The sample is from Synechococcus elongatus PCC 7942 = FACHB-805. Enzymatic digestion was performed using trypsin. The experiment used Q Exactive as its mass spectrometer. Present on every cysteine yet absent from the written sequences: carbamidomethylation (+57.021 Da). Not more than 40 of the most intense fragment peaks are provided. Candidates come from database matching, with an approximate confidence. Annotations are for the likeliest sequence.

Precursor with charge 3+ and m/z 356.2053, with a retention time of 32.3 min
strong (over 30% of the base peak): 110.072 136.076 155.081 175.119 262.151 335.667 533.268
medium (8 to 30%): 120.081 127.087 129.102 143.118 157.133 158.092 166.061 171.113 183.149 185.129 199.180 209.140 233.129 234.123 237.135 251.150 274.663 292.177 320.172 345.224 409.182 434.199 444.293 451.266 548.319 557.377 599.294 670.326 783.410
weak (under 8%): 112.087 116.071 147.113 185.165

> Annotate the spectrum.
175.119,y1+
262.151,y2+
434.199,y4+
533.268,y5+
670.326,y6+
335.667,y6++
783.410,y7+
171.113,b2+
158.092,y1-NH3+
143.118,a2+
157.133,internal-AI-CO
185.129,internal-AI
209.140,internal-HV-CO
237.135,internal-HV
251.150,internal-IH
409.182,internal-HVGD
110.072,H immonium
112.087,R-NH3 immonium

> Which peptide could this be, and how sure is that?
VAIIHVGDSR
Chance of being right: 99%

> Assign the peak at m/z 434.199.
m/z 434.199 is labelled y4+, which refers to the last 4 residues (GDSR), charge 1+.

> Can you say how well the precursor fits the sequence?
Referenced to the computed m/z of 356.2050, the error is +0.9 ppm.